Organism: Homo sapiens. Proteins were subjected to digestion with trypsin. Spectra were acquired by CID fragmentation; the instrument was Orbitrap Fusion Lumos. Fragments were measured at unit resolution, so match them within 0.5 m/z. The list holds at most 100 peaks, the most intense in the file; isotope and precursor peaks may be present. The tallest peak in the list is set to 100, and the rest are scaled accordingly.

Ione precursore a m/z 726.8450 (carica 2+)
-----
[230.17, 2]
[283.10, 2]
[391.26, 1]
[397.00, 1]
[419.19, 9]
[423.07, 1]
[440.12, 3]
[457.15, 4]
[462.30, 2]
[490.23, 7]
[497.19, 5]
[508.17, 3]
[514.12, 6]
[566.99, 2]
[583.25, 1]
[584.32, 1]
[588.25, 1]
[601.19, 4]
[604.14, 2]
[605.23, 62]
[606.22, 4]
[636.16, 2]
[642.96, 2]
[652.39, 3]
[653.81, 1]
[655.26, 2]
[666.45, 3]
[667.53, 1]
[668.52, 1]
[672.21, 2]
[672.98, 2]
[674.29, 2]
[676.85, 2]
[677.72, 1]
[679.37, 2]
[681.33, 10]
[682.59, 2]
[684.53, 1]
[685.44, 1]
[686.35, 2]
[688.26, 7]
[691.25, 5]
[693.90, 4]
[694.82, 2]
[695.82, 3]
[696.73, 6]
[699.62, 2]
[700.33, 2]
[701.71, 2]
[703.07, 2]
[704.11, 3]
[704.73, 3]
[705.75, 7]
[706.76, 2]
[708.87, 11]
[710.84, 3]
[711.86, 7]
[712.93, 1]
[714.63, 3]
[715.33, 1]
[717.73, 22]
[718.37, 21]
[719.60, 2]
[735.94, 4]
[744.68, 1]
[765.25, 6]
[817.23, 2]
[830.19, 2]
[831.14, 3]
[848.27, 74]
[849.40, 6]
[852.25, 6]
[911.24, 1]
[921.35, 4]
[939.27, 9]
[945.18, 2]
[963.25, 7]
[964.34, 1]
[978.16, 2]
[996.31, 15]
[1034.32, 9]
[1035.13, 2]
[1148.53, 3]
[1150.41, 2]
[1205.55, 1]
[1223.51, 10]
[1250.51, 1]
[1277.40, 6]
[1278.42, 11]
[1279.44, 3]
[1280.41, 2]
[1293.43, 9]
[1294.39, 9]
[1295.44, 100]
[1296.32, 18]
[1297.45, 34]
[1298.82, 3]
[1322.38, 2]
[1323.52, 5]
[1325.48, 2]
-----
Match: [TMTpro]-NADC[Carbamidomethyl]SSGPGQR, probability 0.99
Formula: C50[13C]7H94N18[15N]2O22S
Mass error: +0.5 ppm
Explained intensity: 44%
Cleavages seen: 9 of 10
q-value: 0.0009
Taxon: Homo sapiens
Neutral mass: 1451.675 Da
Order not fixed by the main ion series: P8-G9
Identified fragments: b1+ at 419.19, y4-NH3+ at 440.12, y4+ at 457.15, a2+ at 462.30, b2+ at 490.23, y5-NH3+ at 497.19, y5+ at 514.12, y6+ at 601.19, b3+ at 605.23, b3+ isotope at 606.22, y7+ at 688.26, parent-H2O++ at 717.73, b4+ at 765.25, y8-H2O+ at 830.19, y8-NH3+ at 831.14, y8+ at 848.27, y8+ isotope at 849.40, b5+ at 852.25, b6-H2O+ at 921.35, b6+ at 939.27, y9+ at 963.25, y9+ isotope at 964.34, b7+ at 996.31, y10+ at 1034.32, y10+ isotope at 1035.13, b9+ at 1150.41, b10+ at 1278.42, b10+ isotope at 1279.44